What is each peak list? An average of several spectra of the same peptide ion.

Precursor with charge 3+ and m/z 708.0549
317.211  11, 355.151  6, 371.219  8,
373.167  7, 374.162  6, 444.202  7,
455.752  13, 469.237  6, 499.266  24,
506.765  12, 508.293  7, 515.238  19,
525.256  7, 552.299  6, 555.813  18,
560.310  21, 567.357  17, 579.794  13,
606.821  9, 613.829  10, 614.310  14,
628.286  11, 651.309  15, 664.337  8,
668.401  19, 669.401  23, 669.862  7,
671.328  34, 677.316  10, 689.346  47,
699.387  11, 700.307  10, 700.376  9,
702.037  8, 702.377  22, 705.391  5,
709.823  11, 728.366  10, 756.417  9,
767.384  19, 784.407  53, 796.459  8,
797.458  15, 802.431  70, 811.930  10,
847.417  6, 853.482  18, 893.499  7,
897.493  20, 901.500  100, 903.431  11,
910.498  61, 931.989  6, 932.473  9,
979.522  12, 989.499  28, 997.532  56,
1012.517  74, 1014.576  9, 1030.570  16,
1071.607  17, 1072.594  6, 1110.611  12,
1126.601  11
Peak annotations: 317.211 = y3 | 567.357 = y5 | 668.401 = y6 | 796.459 = y7 | 853.482 = y8 | 910.498 = y9 | 455.752 = y9^2+ | 997.532 = y10 | 499.266 = y10^2+ | 1110.611 = y11 | 555.813 = y11^2+ | 669.862 = y13^2+ | 811.930 = y16^2+ | 371.219 = b3 | 614.310 = b5 | 671.328 = b6 | 784.407 = b7 | 897.493 = b8 | 1012.517 = b9 | 506.765 = b9^2+ | 606.821 = b11^2+ | 931.989 = b18^2+ | 979.522 = y10-H2O | 767.384 = b7-NH3 | 756.417 = a7 | 702.037 = prec-H2O^3+ | 702.377 = prec-NH3^3+ | 373.167 = DLSG internal
ID: KELENGLLDLSGGQTHIGIK
Reliability: firm
Other possibilities: none
Molecular formula: C92H156N26O31
Calculated monoisotopic mass: 2121.1430 Da
Residues whose order the peaks leave open: K1-L3, H16-I17, I19-K20

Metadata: The origin of the sample is Zea mays. The fragmentation method was CID.